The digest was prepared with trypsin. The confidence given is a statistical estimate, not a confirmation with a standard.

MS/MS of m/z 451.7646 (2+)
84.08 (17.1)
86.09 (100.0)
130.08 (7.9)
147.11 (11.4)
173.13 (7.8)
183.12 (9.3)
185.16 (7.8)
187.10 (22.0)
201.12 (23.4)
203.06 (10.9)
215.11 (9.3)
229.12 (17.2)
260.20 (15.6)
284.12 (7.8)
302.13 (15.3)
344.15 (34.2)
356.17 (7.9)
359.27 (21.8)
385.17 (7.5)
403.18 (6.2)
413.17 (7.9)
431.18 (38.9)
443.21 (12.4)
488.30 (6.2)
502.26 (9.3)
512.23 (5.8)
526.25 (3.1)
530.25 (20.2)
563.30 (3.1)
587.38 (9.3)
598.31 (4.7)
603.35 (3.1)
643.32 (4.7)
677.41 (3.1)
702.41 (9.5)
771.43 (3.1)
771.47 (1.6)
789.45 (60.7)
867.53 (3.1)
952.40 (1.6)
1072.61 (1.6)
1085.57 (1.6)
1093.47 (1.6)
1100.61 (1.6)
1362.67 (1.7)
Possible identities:
1. ISDVEVLK: confident, 99%
Modifications: none
Elemental formula: C40H71N9O14
Monoisotopic mass: 901.5120 Da
Share of listed intensity explained: 79%
Backbone bonds with an ion: 7 of 7
Order not shown by the fragments: none
Marked peaks:
84.08 (17.1) <imm K-NH3>
86.09 (100.0) <imm L/I>
130.08 (7.9) <y(1)-NH3>
147.11 (11.4) <y(1)>
173.13 (7.8) <a(2)>
183.12 (9.3) <b(2)-H2O>
185.16 (7.8) <?>
187.10 (22.0) <?>
201.12 (23.4) <b(2)>
203.06 (10.9) <int. SD>
215.11 (9.3) <int. DV>
229.12 (17.2) <int. VE>
260.20 (15.6) <y(2)>
284.12 (7.8) <int. SDV-H2O>
302.13 (15.3) <int. SDV>
344.15 (34.2) <int. DVE>
356.17 (7.9) <?>
359.27 (21.8) <y(3)>
385.17 (7.5) <?>
403.18 (6.2) <?>
413.17 (7.9) <?>
431.18 (38.9) <int. SDVE>
443.21 (12.4) <int. DVEV>
488.30 (6.2) <y(4)>
502.26 (9.3) <?>
512.23 (5.8) <?>
526.25 (3.1) <b(5)-H2O>
530.25 (20.2) <?>
563.30 (3.1) <?>
587.38 (9.3) <y(5)>
598.31 (4.7) <?>
603.35 (3.1) <?>
643.32 (4.7) <b(6)>
677.41 (3.1) <?>
702.41 (9.5) <y(6)>
771.43 (3.1) <y(7)-H2O>
771.47 (1.6) <?>
789.45 (60.7) <y(7)>
867.53 (3.1) <?>
952.40 (1.6) <?>
1072.61 (1.6) <?>
1085.57 (1.6) <?>
1093.47 (1.6) <?>
1100.61 (1.6) <?>
1362.67 (1.7) <?>